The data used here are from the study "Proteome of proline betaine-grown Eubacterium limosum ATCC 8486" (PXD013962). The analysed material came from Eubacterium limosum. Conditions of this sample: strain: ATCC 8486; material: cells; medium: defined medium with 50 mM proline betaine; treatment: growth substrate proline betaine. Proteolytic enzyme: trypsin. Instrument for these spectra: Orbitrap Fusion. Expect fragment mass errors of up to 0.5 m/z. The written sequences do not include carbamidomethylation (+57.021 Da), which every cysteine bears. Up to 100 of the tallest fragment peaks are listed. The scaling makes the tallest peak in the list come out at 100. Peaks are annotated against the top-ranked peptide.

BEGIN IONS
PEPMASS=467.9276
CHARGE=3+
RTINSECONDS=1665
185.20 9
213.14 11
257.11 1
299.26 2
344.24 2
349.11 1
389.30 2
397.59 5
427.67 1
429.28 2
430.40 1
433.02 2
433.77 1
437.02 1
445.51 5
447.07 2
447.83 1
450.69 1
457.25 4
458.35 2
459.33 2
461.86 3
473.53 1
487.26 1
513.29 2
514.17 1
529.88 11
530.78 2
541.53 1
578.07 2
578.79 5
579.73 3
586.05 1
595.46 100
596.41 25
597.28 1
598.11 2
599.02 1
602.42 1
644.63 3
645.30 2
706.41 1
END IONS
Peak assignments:
529.88 → y9++
595.46 → y10++
213.14 → b2
457.25 → b4
185.20 → a2
Rank 1: LVMLFTGQHSIR [99%]
Molecular formula: C63H104N18O16S; Calculated monoisotopic mass: 1400.7598 Da; Precursor mass error: +0.8 ppm; Bond coverage: 3 of 11; Protein match: Lysine--tRNA ligase (lysS, A0AAC9QSX8); Measured neutral mass: 1400.761 Da; Residues the ladder does not order: L1-V2, F5-R12